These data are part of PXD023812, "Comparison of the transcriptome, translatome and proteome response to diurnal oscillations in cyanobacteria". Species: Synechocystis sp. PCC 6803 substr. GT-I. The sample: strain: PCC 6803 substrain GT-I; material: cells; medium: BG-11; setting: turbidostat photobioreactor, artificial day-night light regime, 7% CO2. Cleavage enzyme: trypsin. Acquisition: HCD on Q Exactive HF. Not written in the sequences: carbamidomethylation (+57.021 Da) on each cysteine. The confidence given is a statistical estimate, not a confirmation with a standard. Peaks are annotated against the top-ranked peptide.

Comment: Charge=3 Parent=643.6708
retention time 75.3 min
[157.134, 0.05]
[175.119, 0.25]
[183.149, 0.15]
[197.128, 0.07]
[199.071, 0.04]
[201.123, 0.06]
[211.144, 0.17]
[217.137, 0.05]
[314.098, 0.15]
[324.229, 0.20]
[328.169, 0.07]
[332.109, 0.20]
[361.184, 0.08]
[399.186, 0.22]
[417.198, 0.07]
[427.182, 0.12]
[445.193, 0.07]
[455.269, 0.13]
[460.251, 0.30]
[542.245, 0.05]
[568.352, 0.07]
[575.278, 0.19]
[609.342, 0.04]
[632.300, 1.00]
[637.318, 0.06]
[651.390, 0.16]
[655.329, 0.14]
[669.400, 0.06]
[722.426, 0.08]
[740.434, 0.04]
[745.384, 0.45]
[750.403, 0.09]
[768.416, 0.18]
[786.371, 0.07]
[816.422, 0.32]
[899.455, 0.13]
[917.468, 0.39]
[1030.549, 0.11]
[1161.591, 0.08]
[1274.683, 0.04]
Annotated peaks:
| m/z | ion |
|---|---|
| 175.12 | y1+ |
| 183.15 | int IP-CO |
| 199.07 | b2-H2O+ |
| 211.14 | int IP |
| 314.10 | b3-H2O+ |
| 324.23 | int IPI |
| 332.11 | b3+ |
| 361.18 | y3+ |
| 417.20 | a4+ |
| 427.18 | b4-H2O+ |
| 445.19 | b4+ |
| 455.27 | int PIIM |
| 460.25 | y4+ |
| 542.25 | b5+ |
| 568.35 | int PIIML |
| 575.28 | y5+ |
| 632.30 | y6+ |
| 637.32 | b6-H2O+ |
| 655.33 | b6+ |
| 669.40 | int PIIMLT |
| 745.38 | y7+ |
| 750.40 | b7-H2O+ |
| 768.42 | b7+ |
| 816.42 | y8+ |
| 899.46 | b8+ |
| 917.47 | y9+ |
| 1030.55 | y10+ |
| 1161.59 | y11+ |
| 1274.68 | y12+ |
Peptide call: ESDIPIIMLTALGDVADR
Conf.: 99%
Not ruled out: none close
Monoisotopic mass: 1927.9925 Da
Precursor mass error: -1.0 ppm
Explained intensity: 85%
Cleavages seen: 14 of 17
Protein match: Probable transcriptional regulator ycf27 (slr0947, P74314)
Protein's organism: Synechocystis sp.
Neutral mass: 1927.991 Da